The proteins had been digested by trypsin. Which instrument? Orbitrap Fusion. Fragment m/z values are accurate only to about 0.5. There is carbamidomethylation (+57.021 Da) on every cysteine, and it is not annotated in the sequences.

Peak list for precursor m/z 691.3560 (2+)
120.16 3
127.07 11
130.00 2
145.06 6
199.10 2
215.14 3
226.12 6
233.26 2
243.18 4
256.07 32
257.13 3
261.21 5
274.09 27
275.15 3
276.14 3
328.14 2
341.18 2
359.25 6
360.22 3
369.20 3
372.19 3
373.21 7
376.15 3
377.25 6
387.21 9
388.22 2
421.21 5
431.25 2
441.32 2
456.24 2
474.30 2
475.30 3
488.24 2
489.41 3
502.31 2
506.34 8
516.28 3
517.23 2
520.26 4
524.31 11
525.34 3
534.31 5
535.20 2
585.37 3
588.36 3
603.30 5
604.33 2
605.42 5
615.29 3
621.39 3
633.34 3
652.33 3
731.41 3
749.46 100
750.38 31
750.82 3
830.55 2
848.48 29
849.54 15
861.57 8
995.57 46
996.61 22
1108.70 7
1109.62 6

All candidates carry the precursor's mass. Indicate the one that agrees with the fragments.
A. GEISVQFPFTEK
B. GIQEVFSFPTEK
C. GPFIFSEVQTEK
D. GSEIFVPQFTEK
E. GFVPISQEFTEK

Option: D; peptide: GSEIFVPQFTEK. Ion matches (b and y): 6 for A, 4 for B, 3 for C, 13 for D and 3 for E.

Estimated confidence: 99%
Explained peaks:
y3 377.25
y4 524.31
y5 652.33
y6 749.46
y7 848.48
y8 995.57
y9 1108.70
b2 145.06
b3 274.09
b4 387.21
b5 534.31
b6 633.34
y6-18 731.41
b2-18 127.07
b3-18 256.07
b4-18 369.20
b5-18 516.28
b6-18 615.29
immonium F 120.16
b4 iso1 388.22
y4 iso1 525.34
b5 iso1 535.20
y6 iso1 750.38
y7 iso1 849.54
y8 iso1 996.61
y9 iso1 1109.62